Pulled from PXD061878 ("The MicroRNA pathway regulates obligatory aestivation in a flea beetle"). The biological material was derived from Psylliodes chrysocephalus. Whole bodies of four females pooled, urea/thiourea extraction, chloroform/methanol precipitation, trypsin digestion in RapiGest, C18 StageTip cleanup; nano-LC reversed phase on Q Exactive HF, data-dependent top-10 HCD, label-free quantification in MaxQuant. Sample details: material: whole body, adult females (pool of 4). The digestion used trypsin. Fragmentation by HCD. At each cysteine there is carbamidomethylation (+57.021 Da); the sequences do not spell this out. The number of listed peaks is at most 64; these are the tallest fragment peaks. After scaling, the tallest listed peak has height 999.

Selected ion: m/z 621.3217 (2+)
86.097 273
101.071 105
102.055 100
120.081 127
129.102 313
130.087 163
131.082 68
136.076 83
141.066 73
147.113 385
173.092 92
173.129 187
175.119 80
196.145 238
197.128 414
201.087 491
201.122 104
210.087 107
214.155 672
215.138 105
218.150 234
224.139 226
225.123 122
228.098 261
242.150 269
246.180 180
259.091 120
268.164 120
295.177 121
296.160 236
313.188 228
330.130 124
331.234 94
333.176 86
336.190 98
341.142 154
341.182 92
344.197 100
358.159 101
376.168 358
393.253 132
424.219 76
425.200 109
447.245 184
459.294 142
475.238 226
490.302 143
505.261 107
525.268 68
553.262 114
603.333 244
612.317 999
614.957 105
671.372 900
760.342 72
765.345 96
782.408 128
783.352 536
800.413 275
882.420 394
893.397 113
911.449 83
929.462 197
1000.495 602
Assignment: QLAEEPDQLAK (99%)
Modifications: none | Calculated monoisotopic mass: 1240.6299 Da | Matched intensity: 66% | Backbone bonds with an ion: 8 of 10 | Protein's organism: Psylliodes chrysocephalus | Order taken from the database: Q1-L2, P6-D7
Matched peaks: precursor-H2O^2 = 612.32, y6 = 671.37, a2 = 214.16, y9 = 1000.50, b7 = 783.35, AE internal = 201.09, y1 = 147.11, y1-H2O = 129.10, y7 = 800.41, imm. L/I = 86.10, b2 = 242.15, b3-NH3 = 296.16, y2 = 218.15, b3 = 313.19, b2-H2O = 224.14, y8 = 929.46, y1-NH3 = 130.09, y4 = 459.29, y7-H2O = 782.41, AEE internal = 330.13, b2-NH3 = 225.12, b3-H2O = 295.18, EE internal = 259.09, b5-H2O = 553.26, b8-H2O = 893.40, b4-NH3 = 425.20, a1 = 101.07, y2-NH3 = 201.12, imm. E = 102.06, y6^2 = 336.19, b7-H2O = 765.35, y3 = 331.23, AE-CO internal = 173.09, y8-H2O = 911.45, b4-H2O = 424.22, PDQLA internal = 525.27